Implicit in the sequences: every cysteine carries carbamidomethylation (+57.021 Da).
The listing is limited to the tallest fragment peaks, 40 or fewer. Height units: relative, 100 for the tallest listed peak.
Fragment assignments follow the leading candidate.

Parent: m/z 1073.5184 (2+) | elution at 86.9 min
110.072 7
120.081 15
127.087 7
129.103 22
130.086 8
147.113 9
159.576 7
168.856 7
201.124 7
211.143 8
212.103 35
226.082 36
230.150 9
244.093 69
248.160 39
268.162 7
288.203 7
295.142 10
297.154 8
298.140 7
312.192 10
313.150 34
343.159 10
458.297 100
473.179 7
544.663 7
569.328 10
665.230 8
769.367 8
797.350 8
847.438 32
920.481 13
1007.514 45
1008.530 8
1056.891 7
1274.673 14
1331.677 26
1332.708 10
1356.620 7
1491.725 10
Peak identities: 458.297 is y4, 244.093 is b2, 1007.514 is y8, 248.160 is y2, 226.082 is b2-H2O, 212.103 is int(PN), 313.150 is int(PNT), 1331.677 is y12, 129.103 is y1-H2O, 120.081 is imm(F), 1274.673 is y11, 920.481 is y7, 569.328 is y5-H2O, 343.159 is b3, 312.192 is int(PIT), 1491.725 is y13, 147.113 is y1, 230.150 is y2-H2O, 211.143 is int(PI), 130.086 is y1-NH3, 268.162 is int(PGI), 201.124 is int(IS), 473.179 is int(PNTC)
Suggested sequence: ENVPNTCGPGISWFEPITK
Confidence in the match: very high
Close rivals: none close
Formula: C96H144N24O30S; Calculated monoisotopic mass: 2145.0201 Da; Precursor error: +1.0 ppm; Explained intensity: 78%; Protein: Centrosome-associated protein ALMS1 (ALMS1, Q8TCU4); Residues: 3975-3993; Taxon: Homo sapiens; Neutral mass: 2145.022 Da; Residues whose order the peaks leave open: E1-N2, P4-T6, P9-I11, W13-E15, P16-I17

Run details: Sample: Homo sapiens. Sample details: material: purified centrosomes; extract: centrosome fraction; method: nanoLC-MS/MS, Q Exactive. Proteins were digested with trypsin. The fragments were produced by HCD.